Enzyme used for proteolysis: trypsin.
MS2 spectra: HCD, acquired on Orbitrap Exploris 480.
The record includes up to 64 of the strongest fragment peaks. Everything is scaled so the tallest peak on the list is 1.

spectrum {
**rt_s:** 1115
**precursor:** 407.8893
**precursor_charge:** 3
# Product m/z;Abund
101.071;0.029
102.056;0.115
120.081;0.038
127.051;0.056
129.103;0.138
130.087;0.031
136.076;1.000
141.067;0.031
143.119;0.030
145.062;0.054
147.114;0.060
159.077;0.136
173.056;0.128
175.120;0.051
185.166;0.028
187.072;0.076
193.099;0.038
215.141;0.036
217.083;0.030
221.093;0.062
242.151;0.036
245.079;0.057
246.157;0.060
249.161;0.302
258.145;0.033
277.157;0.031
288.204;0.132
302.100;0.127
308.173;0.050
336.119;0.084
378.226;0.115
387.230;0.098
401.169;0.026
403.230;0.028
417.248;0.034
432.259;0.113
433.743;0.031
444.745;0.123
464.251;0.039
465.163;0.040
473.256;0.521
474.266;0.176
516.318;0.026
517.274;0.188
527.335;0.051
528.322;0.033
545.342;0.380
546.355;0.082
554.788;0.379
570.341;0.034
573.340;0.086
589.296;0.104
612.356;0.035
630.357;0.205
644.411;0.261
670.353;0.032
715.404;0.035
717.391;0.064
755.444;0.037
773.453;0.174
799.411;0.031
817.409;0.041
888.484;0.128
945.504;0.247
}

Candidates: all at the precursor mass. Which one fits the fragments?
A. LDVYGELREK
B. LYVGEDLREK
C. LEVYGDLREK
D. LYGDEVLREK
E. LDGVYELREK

D

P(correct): 99%
Peak annotations:
* 102.056 = Imm-E
* 129.103 = y1-18
* 130.087 = y1-17
* 136.076 = Imm-Y
* 145.062 = internal-GD-28
* 147.114 = y1
* 173.056 = internal-GD
* 193.099 = internal-YG-28
* 217.083 = internal-DE-28
* 221.093 = internal-YG
* 245.079 = internal-DE
* 249.161 = a2
* 258.145 = y2-18
* 277.157 = b2
* 302.100 = internal-GDE
* 336.119 = internal-YGD
* 378.226 = y6-18^2+
* 387.230 = y6^2+
* 401.169 = internal-GDEV
* 432.259 = y3
* 444.745 = y7^2+
* 464.251 = y8-18^2+
* 465.163 = internal-YGDE
* 473.256 = y8^2+
* 527.335 = y4-18
* 528.322 = y4-17
* 545.342 = y4
* 554.788 = y9^2+
* 644.411 = y5
* 755.444 = y6-18
* 773.453 = y6
* 888.484 = y7
* 945.504 = y8